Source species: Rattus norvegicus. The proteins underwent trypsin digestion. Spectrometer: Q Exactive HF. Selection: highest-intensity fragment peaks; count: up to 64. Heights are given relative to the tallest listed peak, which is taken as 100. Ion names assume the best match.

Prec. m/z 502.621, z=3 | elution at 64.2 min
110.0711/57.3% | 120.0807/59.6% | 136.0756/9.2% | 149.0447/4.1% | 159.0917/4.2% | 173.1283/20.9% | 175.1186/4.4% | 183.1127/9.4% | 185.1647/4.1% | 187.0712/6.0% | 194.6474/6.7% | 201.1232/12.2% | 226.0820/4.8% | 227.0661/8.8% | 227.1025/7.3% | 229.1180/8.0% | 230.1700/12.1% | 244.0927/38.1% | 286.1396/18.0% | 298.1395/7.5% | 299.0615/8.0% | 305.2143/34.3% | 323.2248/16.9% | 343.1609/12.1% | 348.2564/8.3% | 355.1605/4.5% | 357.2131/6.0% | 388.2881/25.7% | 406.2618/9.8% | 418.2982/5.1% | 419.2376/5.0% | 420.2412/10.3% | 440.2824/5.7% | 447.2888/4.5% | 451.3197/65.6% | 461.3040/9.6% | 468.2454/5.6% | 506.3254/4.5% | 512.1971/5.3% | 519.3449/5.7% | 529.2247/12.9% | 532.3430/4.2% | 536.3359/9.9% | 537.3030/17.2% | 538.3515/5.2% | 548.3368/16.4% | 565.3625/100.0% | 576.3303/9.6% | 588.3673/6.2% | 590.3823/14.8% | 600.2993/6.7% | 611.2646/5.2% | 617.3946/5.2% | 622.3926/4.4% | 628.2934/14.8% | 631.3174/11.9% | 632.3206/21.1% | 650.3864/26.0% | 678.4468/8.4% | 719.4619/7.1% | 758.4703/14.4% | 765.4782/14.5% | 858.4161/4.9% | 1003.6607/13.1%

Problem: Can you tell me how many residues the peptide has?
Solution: The peptide has 11 residues.

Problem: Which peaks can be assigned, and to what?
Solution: y1 +K(tmtpro) (451.3197); y2 +N (565.3625); y3 +I (678.4468); y4 +S (765.4782); b2 +DQ (244.0927); b3 +V (343.1609); b5 +EG (529.2247); b6 +V (628.2934); y2-NH3 (548.3368); b2-H2O (226.0820); b2-NH3 (227.0661); b5-NH3 (512.1971); b6-NH3 (611.2646); a6 (600.2993); int(VEG) (286.1396); int(GVLS) (357.2131); intact tag (305.2143)

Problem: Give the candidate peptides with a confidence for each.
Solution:
#1 DQVEGVLSINK(tmtpro) (prob. 99%)

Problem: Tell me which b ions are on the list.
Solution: b2, b3, b5 and b6.

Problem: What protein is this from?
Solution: DnaJ homolog subfamily B member 14 (Dnajb14, A6HW09), residues 95 to 105.